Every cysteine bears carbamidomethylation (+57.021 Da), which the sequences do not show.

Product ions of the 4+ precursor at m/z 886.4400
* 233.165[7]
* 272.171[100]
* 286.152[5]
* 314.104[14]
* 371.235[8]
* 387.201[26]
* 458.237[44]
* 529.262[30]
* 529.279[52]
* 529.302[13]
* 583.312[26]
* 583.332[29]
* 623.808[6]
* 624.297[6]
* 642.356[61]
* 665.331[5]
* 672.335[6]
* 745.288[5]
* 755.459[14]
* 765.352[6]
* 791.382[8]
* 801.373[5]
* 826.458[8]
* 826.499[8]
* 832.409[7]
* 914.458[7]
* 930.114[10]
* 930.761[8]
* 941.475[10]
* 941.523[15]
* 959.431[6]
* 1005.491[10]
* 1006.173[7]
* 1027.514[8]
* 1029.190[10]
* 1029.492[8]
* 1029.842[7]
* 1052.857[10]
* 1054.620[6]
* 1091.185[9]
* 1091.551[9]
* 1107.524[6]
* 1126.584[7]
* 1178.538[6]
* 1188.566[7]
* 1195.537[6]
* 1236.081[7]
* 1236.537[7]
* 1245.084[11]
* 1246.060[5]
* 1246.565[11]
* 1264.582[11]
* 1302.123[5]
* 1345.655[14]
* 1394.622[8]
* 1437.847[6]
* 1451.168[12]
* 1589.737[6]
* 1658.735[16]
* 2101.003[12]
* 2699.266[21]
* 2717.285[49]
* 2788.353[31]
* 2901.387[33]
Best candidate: LFTSESVTEGHPDKICDAISDSVLDALLAADPR
Chance of being right: 90%
Mods: only the fixed ones
Calculated monoisotopic mass: 3541.7246 Da
Error: +1.8 ppm
Explained intensity: 58%
Bond coverage: 12 of 32
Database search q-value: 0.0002
Precursor neutral mass: 3541.731 Da
Peaks accounted for:
ion	m/z
a2	233.165
y2	272.171
y3	387.201
y4	458.237
y5	529.279
y6	642.356
b26+++	930.114
y9	941.523
b28+++	1005.491
b29+++	1029.190
b30+++	1052.857
b31+++	1091.185
b11	1188.566
b22++	1195.537
b23-H2O++	1236.081
b23++	1245.084
b27++	1451.168
b19	2101.003
b25-H2O	2699.266
b25	2717.285
b26	2788.353
b27	2901.387

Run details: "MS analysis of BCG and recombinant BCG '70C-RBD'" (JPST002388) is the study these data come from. The sample: organism: Mycobacterium bovis BCG; medium: Sauton medium; extract: SDS-PAGE gel band, in-gel trypsin digest. Digestion of the proteins employed trypsin. Note that the instrument was TripleTOF 5600.